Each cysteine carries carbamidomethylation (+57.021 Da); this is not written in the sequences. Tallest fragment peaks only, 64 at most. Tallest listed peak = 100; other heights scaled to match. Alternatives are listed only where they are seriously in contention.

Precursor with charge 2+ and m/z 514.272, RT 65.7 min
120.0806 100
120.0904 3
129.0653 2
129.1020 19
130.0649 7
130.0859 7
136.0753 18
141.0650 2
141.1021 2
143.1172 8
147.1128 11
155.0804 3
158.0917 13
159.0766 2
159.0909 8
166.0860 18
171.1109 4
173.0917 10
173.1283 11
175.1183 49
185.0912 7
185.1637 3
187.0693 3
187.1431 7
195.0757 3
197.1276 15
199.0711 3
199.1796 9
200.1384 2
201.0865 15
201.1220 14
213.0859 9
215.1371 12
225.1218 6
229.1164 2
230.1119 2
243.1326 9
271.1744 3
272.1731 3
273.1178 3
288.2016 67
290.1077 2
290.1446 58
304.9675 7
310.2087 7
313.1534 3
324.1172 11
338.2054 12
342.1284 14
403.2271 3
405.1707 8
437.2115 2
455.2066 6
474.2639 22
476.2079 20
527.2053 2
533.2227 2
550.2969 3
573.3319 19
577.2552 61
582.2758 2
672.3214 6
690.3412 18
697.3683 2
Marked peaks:
158.0917	y1-NH3
175.1183	y1
185.0912	a2
195.0757	b2-H2O
213.0859	b2
271.1744	y2-NH3
288.2016	y2
324.1172	b3-H2O
342.1284	b3
403.2271	y3
455.2066	b4
474.2639	y4
573.3319	y5
Candidate peptides:
  [Gln->pyro-Glu]-QTELVADLR - 99%
Elemental formula: C44H74N12O16
Bond coverage: 7 of 8
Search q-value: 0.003
Species: Mus musculus

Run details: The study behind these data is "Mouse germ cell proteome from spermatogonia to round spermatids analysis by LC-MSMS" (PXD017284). Material from Mus musculus was analysed. Experimental condition: material: male germ cells; fraction: fraction 1. The protease here was trypsin. Fragmentation was carried out by HCD, with Q Exactive HF as the instrument.